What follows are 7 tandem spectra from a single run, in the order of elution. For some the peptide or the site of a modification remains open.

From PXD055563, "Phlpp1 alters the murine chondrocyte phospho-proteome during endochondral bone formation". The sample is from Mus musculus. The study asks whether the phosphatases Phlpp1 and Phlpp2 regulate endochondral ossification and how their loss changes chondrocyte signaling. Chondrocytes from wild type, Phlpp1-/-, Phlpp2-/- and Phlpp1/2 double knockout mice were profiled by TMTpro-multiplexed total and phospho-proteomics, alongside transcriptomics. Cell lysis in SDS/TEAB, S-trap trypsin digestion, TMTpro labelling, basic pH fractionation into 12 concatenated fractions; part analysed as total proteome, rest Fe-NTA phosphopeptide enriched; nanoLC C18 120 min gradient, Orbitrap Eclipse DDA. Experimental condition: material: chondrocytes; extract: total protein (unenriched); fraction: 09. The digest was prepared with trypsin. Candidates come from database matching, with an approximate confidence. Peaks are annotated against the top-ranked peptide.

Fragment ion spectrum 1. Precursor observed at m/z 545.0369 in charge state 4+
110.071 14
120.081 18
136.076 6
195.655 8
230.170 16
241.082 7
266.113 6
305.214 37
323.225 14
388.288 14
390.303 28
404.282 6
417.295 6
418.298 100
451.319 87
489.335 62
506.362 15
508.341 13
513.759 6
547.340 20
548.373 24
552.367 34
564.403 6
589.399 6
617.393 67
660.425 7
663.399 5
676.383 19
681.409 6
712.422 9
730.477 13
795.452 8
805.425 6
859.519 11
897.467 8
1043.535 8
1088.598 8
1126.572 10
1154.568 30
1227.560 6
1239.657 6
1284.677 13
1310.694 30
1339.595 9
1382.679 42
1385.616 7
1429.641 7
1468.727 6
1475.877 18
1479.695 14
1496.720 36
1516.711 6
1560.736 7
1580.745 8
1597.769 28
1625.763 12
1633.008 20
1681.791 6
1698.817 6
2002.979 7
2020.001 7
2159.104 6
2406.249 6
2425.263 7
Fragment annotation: 418.298 [b1]; 451.319 [y1]; 617.393 [b3]; 489.335 [b2]; 1382.679 [b9]; 305.214 [cleaved tag]; 1496.720 [b10]; 552.367 [y2]; 1154.568 [b7]; 390.303 [a1]; 1597.769 [a11]; 1479.695 [b10-NH3]; 730.477 [b4]; 1625.763 [b11]; 859.519 [b5]; 1126.572 [a7]; 795.452 [y4]; 1429.641 [y9-H2O]; 1560.736 [y10]; 1468.727 [a10]; 589.399 [a3]; 681.409 [y3]; 663.399 [y3-H2O]
Potential peptides:
1) [TMTpro]-IAQLEEQLDNETK[TMTpro] plus a calcium ion in place of two protons (+37.947 Da), site not determined 90%

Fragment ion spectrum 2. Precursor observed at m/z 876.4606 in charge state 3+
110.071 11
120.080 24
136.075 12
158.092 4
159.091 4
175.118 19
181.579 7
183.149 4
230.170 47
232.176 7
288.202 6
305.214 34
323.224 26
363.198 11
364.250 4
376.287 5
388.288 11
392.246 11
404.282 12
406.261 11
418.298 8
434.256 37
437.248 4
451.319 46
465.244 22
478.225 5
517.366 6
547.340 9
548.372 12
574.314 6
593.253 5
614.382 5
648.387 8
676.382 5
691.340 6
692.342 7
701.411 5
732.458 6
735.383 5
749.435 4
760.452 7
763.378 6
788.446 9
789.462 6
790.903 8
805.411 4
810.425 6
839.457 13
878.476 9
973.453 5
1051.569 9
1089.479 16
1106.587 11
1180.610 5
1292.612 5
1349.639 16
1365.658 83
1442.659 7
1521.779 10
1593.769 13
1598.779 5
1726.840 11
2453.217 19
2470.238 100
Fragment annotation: nothing assigned
Potential peptides: no peptide assigned

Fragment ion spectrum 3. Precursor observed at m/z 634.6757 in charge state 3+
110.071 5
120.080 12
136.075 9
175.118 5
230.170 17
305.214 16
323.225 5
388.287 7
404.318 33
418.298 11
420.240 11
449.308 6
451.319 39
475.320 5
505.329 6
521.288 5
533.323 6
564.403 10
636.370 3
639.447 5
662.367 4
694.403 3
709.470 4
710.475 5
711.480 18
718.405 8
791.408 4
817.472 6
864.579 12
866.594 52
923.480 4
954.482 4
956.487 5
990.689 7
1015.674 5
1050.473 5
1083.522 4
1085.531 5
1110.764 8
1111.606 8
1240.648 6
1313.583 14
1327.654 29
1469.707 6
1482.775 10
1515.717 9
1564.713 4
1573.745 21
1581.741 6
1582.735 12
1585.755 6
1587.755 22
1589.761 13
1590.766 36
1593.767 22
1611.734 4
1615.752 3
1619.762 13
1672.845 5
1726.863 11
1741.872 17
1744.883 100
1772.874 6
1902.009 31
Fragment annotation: nothing assigned
Potential peptides: unknown

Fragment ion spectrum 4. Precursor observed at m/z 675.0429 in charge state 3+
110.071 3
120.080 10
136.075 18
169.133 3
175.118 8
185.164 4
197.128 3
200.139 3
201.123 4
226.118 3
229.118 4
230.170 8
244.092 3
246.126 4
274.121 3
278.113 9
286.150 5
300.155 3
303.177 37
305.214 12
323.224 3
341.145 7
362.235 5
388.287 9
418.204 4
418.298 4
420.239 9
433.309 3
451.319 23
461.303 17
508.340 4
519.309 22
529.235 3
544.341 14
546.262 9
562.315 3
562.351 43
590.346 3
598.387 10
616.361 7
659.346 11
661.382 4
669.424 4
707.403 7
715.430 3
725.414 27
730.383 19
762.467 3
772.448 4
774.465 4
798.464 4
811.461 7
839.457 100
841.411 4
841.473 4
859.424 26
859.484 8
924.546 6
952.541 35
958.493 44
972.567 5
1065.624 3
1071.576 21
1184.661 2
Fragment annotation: 839.457 [b5]; 958.493 [y8]; 562.351 [b3]; 303.177 [y2]; 952.541 [b6]; 725.414 [b4]; 859.424 [y7]; 1071.576 [y9]; 730.383 [y6]; 136.075 [Imm-Y]; 461.303 [b2]; 544.341 [b3-H2O]; 305.214 [cleaved tag]; 659.346 [y5]; 278.113 [internal-YN]; 546.262 [y4]; 175.118 [y1]; 707.403 [b4-H2O]; 811.461 [a5]; 924.546 [a6]; 362.235 [b1]; 286.150 [y2-NH3]; 841.411 [y7-H2O]; 201.123 [internal-VT]; 229.118 [internal-VE]; 418.204 [y3]; 433.309 [a2]; 1065.624 [b7]; 244.092 [internal-QN[Deamidated]]; 529.235 [y4-NH3]; 300.155 [internal-VEA]; 1184.661 [y10]
Potential peptides:
1) [TMTpro]-GVTYNIIVEALQN[Deamidated]QR 99%

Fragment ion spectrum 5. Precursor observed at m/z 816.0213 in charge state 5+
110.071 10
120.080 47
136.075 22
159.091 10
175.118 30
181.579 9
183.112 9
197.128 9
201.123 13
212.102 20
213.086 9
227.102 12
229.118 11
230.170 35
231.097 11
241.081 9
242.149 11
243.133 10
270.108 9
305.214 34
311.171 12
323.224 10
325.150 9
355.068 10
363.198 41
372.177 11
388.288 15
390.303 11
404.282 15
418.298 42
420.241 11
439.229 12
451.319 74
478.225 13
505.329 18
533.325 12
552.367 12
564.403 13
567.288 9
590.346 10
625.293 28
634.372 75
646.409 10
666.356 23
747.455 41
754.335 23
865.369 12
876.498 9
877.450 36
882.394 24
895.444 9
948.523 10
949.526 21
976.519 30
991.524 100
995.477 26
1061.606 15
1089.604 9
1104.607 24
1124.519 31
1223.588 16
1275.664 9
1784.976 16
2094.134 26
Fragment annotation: 991.524 [b6]; 634.372 [b3]; 120.080 [Imm-F]; 418.298 [b1]; 363.198 [y3]; 747.455 [b4]; 305.214 [cleaved tag]; 1124.519 [y9]; 175.118 [y1]; 625.293 [y5]; 995.477 [y8]; 2094.134 [b16]; 882.394 [y7]; 1104.607 [b7]; 754.335 [y6]; 666.356 [internal-PSRPEV]; 212.102 [internal-PN]; 505.329 [b2]; 1223.588 [y10]; 201.123 [internal-DL-CO]; 478.225 [y4]; 865.369 [y7-NH3]; 227.102 [internal-PE]; 311.171 [internal-VPN]; 229.118 [internal-DL]; 372.177 [internal-ELE]; 242.149 [internal-LQ]; 390.303 [a1]; 231.097 [internal-ET]; 243.133 [internal-EL]; 567.288 [internal-PSRPE]; 213.086 [internal-ET-H2O]; 876.498 [b5]; 197.128 [internal-VP]
Potential peptides:
1) [TMTpro]-LSELEDLLPSRPEVPNVIGETEEVELQEFDSTR picked at isotope +2 98%

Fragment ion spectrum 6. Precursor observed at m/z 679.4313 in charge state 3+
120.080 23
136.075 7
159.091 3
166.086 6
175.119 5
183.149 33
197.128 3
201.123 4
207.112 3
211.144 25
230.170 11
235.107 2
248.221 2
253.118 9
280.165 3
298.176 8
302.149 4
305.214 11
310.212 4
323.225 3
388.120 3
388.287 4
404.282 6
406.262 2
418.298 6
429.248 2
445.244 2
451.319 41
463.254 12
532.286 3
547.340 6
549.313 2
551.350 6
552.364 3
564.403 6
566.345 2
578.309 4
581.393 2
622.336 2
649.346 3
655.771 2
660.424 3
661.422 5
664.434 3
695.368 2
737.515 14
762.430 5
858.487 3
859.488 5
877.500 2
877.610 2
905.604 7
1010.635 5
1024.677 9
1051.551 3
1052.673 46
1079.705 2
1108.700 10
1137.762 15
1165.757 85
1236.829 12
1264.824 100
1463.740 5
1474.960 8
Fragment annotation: 1264.824 [b6]; 1165.757 [b5]; 1052.673 [b4]; 183.149 [internal-PI-CO]; 211.144 [internal-PI]; 120.080 [Imm-F]; 1137.762 [a5]; 737.515 [b1]; 1236.829 [a6]; 463.254 [y4]; 305.214 [cleaved tag]; 253.118 [y2]; 1024.677 [a4]; 1474.960 [b8]; 298.176 [internal-PLS]; 905.604 [b3]; 166.086 [y1]; 201.123 [internal-LS]; 310.212 [internal-LVP]; 197.128 [internal-VP]; 280.165 [internal-PLS-H2O]; 445.244 [y4-H2O]; 235.107 [y2-H2O]; 877.610 [a3]; 429.248 [internal-PAFL]
Potential peptides:
1) [TMTpro]-K[TMTpro]PAFLVPIVPLSF 99%

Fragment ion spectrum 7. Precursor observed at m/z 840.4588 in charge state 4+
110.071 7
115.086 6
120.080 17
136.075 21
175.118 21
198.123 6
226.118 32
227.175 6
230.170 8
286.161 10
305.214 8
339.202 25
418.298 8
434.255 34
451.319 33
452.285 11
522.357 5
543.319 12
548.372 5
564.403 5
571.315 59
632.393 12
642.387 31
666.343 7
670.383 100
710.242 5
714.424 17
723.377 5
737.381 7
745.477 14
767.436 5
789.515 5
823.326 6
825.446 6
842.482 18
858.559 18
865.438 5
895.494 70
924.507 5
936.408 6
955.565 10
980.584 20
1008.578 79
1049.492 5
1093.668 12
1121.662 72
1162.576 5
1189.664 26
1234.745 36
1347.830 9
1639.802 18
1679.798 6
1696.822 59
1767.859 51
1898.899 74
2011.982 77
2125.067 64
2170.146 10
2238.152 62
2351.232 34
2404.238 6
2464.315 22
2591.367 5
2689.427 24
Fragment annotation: 670.383 [b3]; 1008.578 [b6]; 2011.982 [y19]; 1898.899 [y18]; 1121.662 [b7]; 895.494 [b5]; 2125.067 [y20]; 2238.152 [y21]; 571.315 [b2]; 1696.822 [y16]; 1767.859 [y17]; 1234.745 [b8]; 434.255 [b1]; 2351.232 [y22]; 226.118 [internal-PQ]; 642.387 [a3]; 1189.664 [y11]; 339.202 [internal-PQL]; 2689.427 [y25]; 2464.315 [y23]; 136.075 [Imm-Y]; 175.118 [y1]; 980.584 [a6]; 842.482 [y8]; 1639.802 [y15]; 714.424 [y7]; 543.319 [a2]; 1093.668 [a7]; 452.285 [internal-PQLL]; 955.565 [y9]; 2170.146 [b17]; 286.161 [b2²⁺]; 1347.830 [b9]; 305.214 [cleaved tag]; 110.071 [Imm-H]; 227.175 [internal-LL]; 1679.798 [y16-NH3]; 198.123 [internal-PQ-CO]; 2404.238 [b19]; 767.436 [b4]
Potential peptides:
1) [TMTpro]-EHVPQLLLLLMAGPSEDAYLQAANALVR plus a sodium ion in place of a proton (+21.982 Da), site not determined 90%